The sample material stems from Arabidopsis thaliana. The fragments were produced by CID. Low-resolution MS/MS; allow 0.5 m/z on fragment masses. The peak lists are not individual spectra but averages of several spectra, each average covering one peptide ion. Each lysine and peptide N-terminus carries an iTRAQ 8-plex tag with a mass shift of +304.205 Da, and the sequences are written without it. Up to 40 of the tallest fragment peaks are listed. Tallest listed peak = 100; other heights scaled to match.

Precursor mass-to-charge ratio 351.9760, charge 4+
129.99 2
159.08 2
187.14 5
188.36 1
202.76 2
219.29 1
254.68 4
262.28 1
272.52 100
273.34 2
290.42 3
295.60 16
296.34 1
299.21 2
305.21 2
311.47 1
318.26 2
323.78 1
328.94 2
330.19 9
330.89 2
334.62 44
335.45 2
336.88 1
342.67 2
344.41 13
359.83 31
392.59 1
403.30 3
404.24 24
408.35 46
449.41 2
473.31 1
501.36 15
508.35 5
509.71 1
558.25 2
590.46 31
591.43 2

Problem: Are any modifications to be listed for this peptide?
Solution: None.

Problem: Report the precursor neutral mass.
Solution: 1403.875 Da, the result of (m/z minus 1.00728) times 4.

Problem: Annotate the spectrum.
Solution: 508.35 y_2 +GK, 254.68 y_2(2+), 359.83 y_4(2+) +PI, 408.35 y_5(2+) +P, 501.36 y_6(2+) +W, 404.24 b_1 +V, 590.46 b_2 +W, 295.60 b_2(2+), 344.41 b_3(2+) +P, 449.41 b_5(2+) +PI, 591.43 b_2 isotope

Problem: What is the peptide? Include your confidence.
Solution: VWPPIGK (prob. 99%)

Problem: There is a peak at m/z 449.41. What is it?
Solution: The ion observed at m/z 449.41 is b_5(2+). It represents the first 5 residues (VWPPI), charge 2+.

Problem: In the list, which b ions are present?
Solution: b1, b2, b3 and b5.